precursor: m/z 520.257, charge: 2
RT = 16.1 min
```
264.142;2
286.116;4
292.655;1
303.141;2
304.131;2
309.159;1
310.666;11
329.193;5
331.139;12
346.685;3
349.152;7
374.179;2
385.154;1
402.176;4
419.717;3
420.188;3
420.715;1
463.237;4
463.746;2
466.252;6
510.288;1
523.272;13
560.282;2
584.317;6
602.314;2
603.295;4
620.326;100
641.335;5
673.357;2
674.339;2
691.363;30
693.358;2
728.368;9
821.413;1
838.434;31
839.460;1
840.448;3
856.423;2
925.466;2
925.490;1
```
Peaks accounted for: 310.666 y6 2+ | 329.193 y3 | 331.139 b3-H2O | 349.152 b3 | 402.176 b4-H2O | 419.717 y8 2+ | 420.188 b4 | 463.237 y9 2+ | 466.252 y4 | 523.272 y5 | 603.295 y6-NH3 | 620.326 y6 | 674.339 y7-NH3 | 691.363 y7 | 821.413 y8-NH3 | 838.434 y8 | 925.466 y9
Top candidate: [Carbamidomethyl]-GSFAPGHGPR - 0.85 / something else - 0.15
Calculated mass: 1038.4995 Da
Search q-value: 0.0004
From protein: Transmembrane protein 160 (TMEM160, Q9NX00)
Position in protein: 35-44

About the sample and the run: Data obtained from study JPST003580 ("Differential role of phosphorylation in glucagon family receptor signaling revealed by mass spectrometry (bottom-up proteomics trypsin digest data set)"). The origin of the sample is Homo sapiens. Recorded for this sample: strain: FreeStyle 293-F; material: cells; treatment: GIP (1-42); dose: 1 µM; time: 10 min. The protease here was trypsin.